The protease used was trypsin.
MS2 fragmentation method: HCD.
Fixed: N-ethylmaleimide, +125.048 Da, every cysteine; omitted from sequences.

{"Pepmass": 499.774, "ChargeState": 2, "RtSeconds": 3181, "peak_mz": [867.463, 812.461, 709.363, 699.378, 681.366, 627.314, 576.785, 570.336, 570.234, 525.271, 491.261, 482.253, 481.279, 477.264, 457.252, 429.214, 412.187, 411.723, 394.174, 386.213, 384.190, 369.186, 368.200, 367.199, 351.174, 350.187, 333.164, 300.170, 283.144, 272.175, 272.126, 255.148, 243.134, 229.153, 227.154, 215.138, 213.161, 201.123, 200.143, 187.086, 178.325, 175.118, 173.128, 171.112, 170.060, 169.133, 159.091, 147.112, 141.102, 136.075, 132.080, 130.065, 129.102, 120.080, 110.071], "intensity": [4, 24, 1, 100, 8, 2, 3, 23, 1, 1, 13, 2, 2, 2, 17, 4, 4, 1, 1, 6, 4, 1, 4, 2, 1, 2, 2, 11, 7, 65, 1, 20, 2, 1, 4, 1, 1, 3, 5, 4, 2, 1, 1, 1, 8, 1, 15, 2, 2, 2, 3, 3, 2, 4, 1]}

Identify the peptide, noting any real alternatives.
WIELANPR, probability 99%

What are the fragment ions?
159.091: immonium W
175.118: y1
215.138: internal IE-CO
243.134: internal IE
255.148: y2-NH3
272.175: y2
300.170: b2
350.187: y6++
369.186: y3-NH3
386.213: y3
429.214: b3
457.252: y4
491.261: precursor-NH3++
570.336: y5
681.366: y6-H2O
699.378: y6
709.363: b6-H2O
812.461: y7